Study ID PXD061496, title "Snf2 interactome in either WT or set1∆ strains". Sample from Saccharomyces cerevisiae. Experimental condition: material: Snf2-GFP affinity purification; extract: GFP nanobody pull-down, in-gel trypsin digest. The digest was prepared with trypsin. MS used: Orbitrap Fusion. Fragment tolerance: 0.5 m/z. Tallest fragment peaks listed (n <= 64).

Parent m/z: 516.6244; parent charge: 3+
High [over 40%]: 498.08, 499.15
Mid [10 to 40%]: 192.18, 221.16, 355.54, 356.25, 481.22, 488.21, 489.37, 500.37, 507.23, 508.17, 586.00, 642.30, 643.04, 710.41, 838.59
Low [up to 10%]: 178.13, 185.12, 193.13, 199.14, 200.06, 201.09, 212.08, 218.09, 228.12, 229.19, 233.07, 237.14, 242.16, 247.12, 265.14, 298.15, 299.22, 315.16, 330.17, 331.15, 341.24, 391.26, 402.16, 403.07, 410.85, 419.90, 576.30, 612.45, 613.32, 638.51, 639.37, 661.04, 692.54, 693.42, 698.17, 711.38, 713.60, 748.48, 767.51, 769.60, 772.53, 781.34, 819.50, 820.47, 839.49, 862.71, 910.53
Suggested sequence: VKPISIEAPQFYR
Posterior probability: 99%
Runners-up: none
PTMs: none | Backbone bonds with an ion: 5 of 12 | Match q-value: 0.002 | Protein's organism: Saccharomyces cerevisiae
What each peak is: 228.12 (b(2)), 391.26 (y(6)++), 419.90 (b(8)++), 507.23 (b(5)-H2O), 508.17 (b(5)-NH3), 612.45 (y(10)++), 638.51 (b(6)), 661.04 (y(11)++), 710.41 (y(5)), 711.38 (y(5) iso1), 767.51 (b(7)), 781.34 (y(6)), 838.59 (b(8)), 839.49 (b(8) iso1), 910.53 (y(7))